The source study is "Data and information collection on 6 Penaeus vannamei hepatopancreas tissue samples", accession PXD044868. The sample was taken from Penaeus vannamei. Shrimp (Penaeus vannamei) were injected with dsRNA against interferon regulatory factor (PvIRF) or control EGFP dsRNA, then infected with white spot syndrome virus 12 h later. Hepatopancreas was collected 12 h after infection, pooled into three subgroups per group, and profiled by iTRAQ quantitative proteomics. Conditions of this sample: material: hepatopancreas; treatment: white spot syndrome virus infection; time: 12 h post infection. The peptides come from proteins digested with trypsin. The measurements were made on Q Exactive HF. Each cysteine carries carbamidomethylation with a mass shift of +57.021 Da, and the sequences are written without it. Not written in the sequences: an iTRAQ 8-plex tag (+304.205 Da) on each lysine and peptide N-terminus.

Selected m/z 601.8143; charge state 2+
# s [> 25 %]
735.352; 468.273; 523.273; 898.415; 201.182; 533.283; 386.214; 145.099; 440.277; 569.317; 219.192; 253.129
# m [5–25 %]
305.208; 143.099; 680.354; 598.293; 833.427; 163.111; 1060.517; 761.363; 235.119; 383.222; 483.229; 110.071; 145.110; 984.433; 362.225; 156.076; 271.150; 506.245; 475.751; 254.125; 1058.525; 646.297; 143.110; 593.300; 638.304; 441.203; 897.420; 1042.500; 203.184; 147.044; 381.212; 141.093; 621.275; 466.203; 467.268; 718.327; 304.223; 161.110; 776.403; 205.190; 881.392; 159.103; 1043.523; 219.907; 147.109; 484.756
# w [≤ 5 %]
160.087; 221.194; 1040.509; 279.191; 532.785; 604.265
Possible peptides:
1. YPDNRPH: 95%
PTMs: only the fixed ones; Formula: C46[13C]7H79N16[15N]O15; Share of listed intensity explained: 41%; Bond coverage: 5 of 6; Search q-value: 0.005; Precursor neutral mass: 1201.614 Da; Cleavage: one end was not made by the enzyme
Ions assigned:
110.071 → H immonium
156.076 → y1
235.119 → y2-H2O
253.129 → y2
440.277 → a1
468.273 → b1
475.751 → b5(2+)
483.229 → internal-PDNR
506.245 → y4-NH3
523.273 → y4
593.300 → parent-NH3(2+)
621.275 → y5-NH3
638.304 → y5
680.354 → b3
718.327 → y6-NH3
735.352 → y6